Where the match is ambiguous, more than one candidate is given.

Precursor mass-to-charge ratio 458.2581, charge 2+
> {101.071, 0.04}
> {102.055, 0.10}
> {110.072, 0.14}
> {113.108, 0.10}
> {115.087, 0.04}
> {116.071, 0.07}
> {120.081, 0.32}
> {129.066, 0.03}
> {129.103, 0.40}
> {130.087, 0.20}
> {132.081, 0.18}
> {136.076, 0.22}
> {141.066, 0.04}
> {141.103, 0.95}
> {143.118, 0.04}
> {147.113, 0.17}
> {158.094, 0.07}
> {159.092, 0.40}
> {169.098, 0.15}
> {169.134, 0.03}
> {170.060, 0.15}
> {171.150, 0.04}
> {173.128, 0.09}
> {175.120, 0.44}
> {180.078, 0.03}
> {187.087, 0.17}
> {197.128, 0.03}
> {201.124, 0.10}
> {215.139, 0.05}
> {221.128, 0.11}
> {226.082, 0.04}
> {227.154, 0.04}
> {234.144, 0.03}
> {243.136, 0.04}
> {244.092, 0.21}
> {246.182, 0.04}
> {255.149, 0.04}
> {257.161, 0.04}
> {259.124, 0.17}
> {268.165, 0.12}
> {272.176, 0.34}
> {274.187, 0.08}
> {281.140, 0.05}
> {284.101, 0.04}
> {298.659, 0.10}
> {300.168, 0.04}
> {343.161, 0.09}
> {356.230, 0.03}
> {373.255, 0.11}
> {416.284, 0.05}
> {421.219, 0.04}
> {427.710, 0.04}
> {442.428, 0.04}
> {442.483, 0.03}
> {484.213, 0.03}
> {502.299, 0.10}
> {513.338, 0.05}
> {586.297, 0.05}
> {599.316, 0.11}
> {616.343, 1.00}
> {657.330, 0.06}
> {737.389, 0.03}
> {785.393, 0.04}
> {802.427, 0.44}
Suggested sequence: LWNEVVR
Confidence: confident, 99%
Mods: none; Calculated mass: 914.4974 Da; Precursor error: +4.6 ppm; Cleavages seen: 6 of 6; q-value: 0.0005; Residues the ladder does not order: none
Peaks accounted for: 175.120: y1, 274.187: y2, 373.255: y3, 502.299: y4, 616.343: y5, 802.427: y6, 300.168: b2, 158.094: y1-NH3, 257.161: y2-NH3, 356.230: y3-NH3, 243.136: y4-NH3^2+, 599.316: y5-NH3, 785.393: y6-NH3, 272.176: a2, 343.161: internal-NEV, 102.055: Imm-E, 159.092: Imm-W

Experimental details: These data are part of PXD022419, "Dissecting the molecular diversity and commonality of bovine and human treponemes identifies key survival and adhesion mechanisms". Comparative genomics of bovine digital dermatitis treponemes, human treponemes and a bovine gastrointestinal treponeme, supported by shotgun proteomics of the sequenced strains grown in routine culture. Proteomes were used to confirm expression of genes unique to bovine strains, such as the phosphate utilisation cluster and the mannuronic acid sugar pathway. Recorded for this sample: material: cell pellet. The protease used was trypsin. Instrument | Q Exactive.